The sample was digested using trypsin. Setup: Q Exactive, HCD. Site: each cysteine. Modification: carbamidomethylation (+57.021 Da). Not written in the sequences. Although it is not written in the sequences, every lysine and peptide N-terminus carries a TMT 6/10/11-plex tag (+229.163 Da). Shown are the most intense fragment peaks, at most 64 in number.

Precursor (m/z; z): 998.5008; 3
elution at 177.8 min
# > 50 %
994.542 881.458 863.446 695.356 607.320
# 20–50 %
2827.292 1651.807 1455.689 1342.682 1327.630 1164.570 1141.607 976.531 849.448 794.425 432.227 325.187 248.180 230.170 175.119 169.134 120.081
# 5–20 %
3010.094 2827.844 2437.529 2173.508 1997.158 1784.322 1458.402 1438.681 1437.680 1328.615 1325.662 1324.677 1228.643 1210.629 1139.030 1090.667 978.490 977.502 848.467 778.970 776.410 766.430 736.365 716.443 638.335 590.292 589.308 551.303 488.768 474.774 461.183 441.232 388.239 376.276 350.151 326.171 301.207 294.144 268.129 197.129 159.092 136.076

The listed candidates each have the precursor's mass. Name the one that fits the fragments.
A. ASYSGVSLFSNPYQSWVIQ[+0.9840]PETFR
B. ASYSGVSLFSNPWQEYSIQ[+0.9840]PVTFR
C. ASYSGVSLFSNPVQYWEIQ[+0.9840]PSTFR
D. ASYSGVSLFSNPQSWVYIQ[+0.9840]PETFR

Option C, ASYSGVSLFSNPVQYWEIQ[+0.9840]PSTFR.

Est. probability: 99%
Peaks accounted for: 120.081 [imm(F)]; 136.076 [imm(Y)]; 159.092 [imm(W)]; 169.134 [internal PV-CO]; 175.119 [y1+]; 197.129 [internal PV]; 230.170 [intact tag]; 301.207 [b1+]; 325.187 [internal PVQ]; 350.151 [internal YW]; 388.239 [b2+]; 551.303 [b3+]; 589.308 [y5-H2O+]; 590.292 [y5-NH3+]; 607.320 [y5+]; 638.335 [b4+]; 695.356 [b5+]; 736.365 [y6+]; 766.430 [a6+]; 776.410 [b6-H2O+]; 794.425 [b6+]; 849.448 [y7+]; 863.446 [b7-H2O+]; 881.458 [b7+]; 976.531 [b8-H2O+]; 978.490 [y8+]; 994.542 [b8+]; 1141.607 [b9+]; 1164.570 [y9+]; 1210.629 [b10-H2O+]; 1228.643 [b10+]; 1324.677 [b11-H2O+]; 1325.662 [b11-NH3+]; 1327.630 [y10+]; 1342.682 [b11+]; 1437.680 [y11-H2O+]; 1455.689 [y11+]; 1651.807 [y13+]